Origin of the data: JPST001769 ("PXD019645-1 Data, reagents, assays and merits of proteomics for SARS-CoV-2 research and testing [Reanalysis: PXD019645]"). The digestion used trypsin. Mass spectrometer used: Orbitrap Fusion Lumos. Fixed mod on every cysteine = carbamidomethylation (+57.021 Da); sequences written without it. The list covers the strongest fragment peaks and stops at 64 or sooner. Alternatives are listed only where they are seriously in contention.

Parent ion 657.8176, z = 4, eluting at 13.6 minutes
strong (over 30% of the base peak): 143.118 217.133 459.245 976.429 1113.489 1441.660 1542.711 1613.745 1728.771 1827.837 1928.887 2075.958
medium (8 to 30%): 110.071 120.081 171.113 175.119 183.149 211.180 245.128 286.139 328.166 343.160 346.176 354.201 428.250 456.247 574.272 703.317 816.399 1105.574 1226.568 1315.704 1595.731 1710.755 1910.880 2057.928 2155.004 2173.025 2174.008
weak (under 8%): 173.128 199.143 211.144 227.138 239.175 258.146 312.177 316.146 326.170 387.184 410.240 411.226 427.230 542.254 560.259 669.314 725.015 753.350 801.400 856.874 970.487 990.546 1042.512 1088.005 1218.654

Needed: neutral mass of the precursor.
The neutral mass is 2627.241 Da, from (m/z − 1.00728) × 4.

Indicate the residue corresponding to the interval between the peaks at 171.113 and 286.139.
Difference 115.026, in line with aspartate (D) (residue mass 115.027).

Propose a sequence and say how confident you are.
GLDGIPFTVDATSQIHCIEDFHR (99%)

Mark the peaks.
  175.119 y(1) +R
  312.177 y(2) +H
  459.245 y(3) +F
  574.272 y(4) +D
  703.317 y(5) +E
  816.399 y(6) +I
  976.429 y(7) +C
  1113.489 y(8) +H
  1226.568 y(9) +I
  1441.660 y(11) +SQ
  1542.711 y(12) +T
  1613.745 y(13) +A
  1728.771 y(14) +D
  1827.837 y(15) +V
  1928.887 y(16) +T
  2075.958 y(17) +F
  2173.025 y(18) +P
  725.015 y(18)+++
  171.113 b(2) +GL
  286.139 b(3) +D
  343.160 b(4) +G
  456.247 b(5) +I
  1595.731 y(13)-H2O
  1710.755 y(14)-H2O
  1910.880 y(16)-H2O
  2057.928 y(17)-H2O
  2155.004 y(18)-H2O
  143.118 a(2)
  258.146 a(3)
  428.250 a(5)
  183.149 int(IP-CO)
  211.144 int(IP)
  217.133 int(PF-CO)
  245.128 int(PF)
  328.166 int(PFT-H2O)
  346.176 int(PFT)
  387.184 int(TVDA)
  110.071 H immonium
  120.081 F immonium

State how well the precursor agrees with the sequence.
Referenced to the computed m/z of 657.8182, the error is -1.0 ppm.

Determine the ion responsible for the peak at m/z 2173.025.
Ion y(18) is the peak at m/z 2173.025: the last 18 residues (PFTVDATSQIHCIEDFHR), charge 1+.

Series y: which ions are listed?
y1, y2, y3, y4, y5, y6, y7, y8, y9, y11, y12, y13, y14, y15, y16, y17 and y18.